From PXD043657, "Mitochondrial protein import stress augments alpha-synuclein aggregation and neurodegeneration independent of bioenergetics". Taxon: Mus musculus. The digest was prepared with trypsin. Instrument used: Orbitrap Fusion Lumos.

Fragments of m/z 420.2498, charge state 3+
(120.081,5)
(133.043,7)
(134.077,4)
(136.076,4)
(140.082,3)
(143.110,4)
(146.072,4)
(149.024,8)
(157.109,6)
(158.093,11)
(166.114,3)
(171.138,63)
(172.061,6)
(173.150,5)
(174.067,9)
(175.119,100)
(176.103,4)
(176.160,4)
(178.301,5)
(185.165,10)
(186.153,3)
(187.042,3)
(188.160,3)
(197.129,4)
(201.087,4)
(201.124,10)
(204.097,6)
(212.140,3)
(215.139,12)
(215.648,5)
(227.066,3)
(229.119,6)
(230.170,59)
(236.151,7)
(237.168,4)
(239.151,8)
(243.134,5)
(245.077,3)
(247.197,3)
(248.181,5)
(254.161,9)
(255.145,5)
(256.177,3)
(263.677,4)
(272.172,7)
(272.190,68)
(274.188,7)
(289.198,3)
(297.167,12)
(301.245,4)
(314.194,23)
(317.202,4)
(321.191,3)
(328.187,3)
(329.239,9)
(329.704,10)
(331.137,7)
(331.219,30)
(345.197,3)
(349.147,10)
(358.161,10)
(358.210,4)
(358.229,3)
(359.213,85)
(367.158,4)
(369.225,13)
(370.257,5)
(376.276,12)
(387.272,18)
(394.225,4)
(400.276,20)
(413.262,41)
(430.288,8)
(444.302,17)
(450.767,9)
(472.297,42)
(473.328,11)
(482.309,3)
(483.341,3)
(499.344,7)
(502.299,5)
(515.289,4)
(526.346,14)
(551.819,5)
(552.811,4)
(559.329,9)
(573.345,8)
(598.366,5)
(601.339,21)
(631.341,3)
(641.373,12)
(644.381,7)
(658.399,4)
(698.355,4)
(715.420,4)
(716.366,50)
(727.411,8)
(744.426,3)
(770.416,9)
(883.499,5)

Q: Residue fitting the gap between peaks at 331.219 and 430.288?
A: A difference of 99.069 is observed; it matches valine (V), residue mass 99.068.

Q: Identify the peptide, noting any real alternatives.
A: [TMT6plex]-ELEDLVRR - confident, 99%

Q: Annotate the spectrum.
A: y1-H2O = 157.11, y1-NH3 = 158.09, y2(2+) = 166.11, y1 = 175.12, int. DL-CO = 201.12, int. LE-CO = 215.14, y3(2+) = 215.65, int. ED-H2O = 227.07, int. DL = 229.12, cleaved tag = 230.17, int. LE = 243.13, int. ED = 245.08, int. VR = 256.18, y4-NH3(2+) = 263.68, y4(2+) = 272.19, y2-NH3 = 314.19, y5-NH3(2+) = 321.19, int. DLV = 328.19, y5(2+) = 329.70, y2 = 331.22, int. LED = 358.16, b1 = 359.21, y6(2+) = 394.23, y3-NH3 = 413.26, y3 = 430.29, a2 = 444.30, y7(2+) = 450.77, b2 = 472.30, y4-NH3 = 526.35, a3 = 573.35, b3 = 601.34, y5-NH3 = 641.37, y5 = 658.40, b4-H2O = 698.36, b4 = 716.37, y6-NH3 = 770.42, y7-NH3 = 883.50

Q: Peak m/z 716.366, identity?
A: m/z 716.366 represents b4, namely the first 4 residues (ELED), charge 1+.

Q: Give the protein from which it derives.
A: NAD-dependent protein deacetylase sirtuin-2 (Sirt2, Q8VDQ8), residues 340 to 347.

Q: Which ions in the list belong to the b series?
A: b1, b2, b3 and b4.